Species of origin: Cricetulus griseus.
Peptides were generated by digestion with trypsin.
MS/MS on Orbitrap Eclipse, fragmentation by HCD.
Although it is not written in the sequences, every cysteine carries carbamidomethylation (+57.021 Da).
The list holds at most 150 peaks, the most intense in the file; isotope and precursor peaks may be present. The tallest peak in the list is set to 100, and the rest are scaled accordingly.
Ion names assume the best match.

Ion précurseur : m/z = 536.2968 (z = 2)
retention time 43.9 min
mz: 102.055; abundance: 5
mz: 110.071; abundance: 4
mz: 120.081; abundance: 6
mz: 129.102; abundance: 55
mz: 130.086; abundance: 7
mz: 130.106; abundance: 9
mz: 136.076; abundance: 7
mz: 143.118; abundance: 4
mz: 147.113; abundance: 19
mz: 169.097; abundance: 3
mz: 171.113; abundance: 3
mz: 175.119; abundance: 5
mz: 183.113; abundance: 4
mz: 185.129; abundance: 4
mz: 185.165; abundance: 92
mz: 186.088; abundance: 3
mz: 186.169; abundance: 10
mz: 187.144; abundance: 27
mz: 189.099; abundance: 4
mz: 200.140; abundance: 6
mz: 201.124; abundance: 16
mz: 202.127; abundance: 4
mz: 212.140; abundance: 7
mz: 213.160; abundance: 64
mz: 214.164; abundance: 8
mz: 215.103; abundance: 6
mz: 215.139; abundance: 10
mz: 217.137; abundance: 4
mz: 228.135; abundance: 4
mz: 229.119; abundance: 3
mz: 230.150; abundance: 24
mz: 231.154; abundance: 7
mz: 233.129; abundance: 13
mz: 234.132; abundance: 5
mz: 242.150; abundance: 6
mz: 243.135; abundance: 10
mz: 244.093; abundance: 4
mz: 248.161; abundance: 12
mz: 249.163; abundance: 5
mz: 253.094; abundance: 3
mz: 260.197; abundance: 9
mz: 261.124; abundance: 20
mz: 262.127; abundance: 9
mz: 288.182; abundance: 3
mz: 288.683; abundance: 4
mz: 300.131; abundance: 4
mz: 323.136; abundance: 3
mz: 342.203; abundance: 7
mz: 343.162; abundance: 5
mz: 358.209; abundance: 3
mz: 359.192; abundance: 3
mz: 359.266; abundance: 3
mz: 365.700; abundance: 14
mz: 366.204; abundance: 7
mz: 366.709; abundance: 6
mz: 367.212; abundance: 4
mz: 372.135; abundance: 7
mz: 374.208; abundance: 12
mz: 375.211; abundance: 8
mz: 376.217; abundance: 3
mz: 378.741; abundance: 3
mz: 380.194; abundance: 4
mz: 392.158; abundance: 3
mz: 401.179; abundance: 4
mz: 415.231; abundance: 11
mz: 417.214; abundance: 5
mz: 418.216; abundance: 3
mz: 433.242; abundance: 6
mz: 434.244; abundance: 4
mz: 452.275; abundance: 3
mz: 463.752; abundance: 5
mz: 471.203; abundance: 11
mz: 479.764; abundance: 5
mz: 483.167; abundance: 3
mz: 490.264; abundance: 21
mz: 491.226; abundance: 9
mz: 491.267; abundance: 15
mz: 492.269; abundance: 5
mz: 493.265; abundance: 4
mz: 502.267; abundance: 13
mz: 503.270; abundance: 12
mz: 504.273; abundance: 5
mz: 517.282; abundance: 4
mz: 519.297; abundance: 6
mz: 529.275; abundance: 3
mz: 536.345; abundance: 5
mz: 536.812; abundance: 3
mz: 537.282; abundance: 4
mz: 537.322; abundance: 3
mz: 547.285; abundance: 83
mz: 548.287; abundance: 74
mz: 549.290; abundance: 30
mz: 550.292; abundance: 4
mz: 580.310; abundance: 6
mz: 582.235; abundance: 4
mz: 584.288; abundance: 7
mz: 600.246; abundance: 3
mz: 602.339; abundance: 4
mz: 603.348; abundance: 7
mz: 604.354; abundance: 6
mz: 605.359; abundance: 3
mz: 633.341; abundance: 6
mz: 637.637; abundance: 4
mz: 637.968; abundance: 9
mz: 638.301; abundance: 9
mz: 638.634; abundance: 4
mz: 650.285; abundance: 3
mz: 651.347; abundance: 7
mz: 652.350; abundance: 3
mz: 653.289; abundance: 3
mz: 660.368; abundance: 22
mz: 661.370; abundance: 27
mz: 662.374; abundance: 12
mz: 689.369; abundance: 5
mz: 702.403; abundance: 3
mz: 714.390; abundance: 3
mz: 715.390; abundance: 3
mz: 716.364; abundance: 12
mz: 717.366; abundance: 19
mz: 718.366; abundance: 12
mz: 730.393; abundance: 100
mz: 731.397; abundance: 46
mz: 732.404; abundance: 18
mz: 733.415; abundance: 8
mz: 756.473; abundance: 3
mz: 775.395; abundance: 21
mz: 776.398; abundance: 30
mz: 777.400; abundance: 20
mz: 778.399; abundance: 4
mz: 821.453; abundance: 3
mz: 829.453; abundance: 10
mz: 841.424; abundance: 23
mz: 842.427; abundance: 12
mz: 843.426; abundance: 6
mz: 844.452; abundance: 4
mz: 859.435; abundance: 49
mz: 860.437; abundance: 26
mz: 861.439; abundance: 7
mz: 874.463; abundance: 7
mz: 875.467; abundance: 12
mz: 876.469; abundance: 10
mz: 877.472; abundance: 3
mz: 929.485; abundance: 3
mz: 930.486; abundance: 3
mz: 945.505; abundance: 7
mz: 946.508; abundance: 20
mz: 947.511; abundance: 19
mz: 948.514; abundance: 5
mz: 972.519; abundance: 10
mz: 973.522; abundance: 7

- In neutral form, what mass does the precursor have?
  1070.579 Da, from (m/z − 1.00728) × 2.

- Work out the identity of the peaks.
  147.11 = y1, 260.20 = y2, 359.27 = y3, 519.30 = y4, 633.34 = y5, 730.39 = y6, 365.70 = y6^2, 859.44 = y7, 972.52 = y8, 213.16 = b2, 342.20 = b3, 129.10 = y1-H2O, 130.09 = y1-NH3, 502.27 = y4-NH3, 841.42 = y7-H2O, 185.17 = a2, 372.14 = internal PNC, 471.20 = internal PNCV, 584.29 = internal PNCVI, 102.06 = E immonium, 130.11 = y1-H2O+i, 186.17 = a2+i, 214.16 = b2+i, 366.20 = y6^2+i, 366.71 = y6^2+2i, 367.21 = y6^2+3i, 731.40 = y6+i, 732.40 = y6+2i, 842.43 = y7-H2O+i, 843.43 = y7-H2O+2i, 860.44 = y7+i, 861.44 = y7+2i, 973.52 = y8+i

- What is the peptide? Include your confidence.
  #1 VLEPNCVIK - confident, 99%
Probably co-isolated: TKPYIQVDIGGGQTK (3+, m/z 535.63): 230.15 = b2, 248.16 = y2, 376.22 = y3, 433.24 = y4, 490.26 = b4, 547.29 = y6, 603.35 = b5, 660.37 = y7, 775.40 = y8, 874.46 = y9, 945.51 = b8